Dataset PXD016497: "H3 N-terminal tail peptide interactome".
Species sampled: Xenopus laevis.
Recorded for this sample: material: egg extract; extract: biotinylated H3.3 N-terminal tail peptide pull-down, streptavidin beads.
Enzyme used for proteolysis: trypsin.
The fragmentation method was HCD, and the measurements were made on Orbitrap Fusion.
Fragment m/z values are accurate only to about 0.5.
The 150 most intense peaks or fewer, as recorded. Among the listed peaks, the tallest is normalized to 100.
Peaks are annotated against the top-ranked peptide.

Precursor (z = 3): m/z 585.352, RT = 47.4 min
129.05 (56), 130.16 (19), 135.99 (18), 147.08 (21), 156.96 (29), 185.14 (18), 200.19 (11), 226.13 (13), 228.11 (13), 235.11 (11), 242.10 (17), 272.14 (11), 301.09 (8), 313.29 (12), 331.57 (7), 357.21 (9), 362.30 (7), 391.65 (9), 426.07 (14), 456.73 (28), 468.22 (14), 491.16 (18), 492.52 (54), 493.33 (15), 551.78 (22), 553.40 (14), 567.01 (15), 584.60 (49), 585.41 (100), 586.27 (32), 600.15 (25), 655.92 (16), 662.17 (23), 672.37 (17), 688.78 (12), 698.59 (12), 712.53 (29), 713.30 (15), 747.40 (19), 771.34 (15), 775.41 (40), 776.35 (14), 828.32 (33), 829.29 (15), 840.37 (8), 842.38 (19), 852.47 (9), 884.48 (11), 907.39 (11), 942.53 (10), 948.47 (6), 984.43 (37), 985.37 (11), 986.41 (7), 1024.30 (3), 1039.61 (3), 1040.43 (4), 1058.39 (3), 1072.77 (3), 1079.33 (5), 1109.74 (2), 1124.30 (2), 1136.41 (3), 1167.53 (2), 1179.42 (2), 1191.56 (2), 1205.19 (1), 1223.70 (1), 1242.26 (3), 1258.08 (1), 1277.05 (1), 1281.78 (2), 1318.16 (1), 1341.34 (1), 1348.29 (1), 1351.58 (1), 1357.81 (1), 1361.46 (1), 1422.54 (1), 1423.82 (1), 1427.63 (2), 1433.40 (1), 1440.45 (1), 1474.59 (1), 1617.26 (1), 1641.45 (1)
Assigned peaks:
ion	m/z
y1-H2O	129.05
y1	147.08
b4++	235.11
b6++	331.57
b8++	456.73
b4	468.22
b9++	492.52
y15+++	551.78
b6	662.17
y6	672.37
b13++	712.53
a7	747.40
y7	771.34
b7	775.41
b7 13C	776.35
y8	842.38
a8	884.48
b13	1423.82
Leading candidate: TPLRPPIHAVLNNLAK
Confidence: 0.99
Modifications: none
Chemical formula: C80H136N24O20
Intensity explained: 35%
Observed mass: 1753.034 Da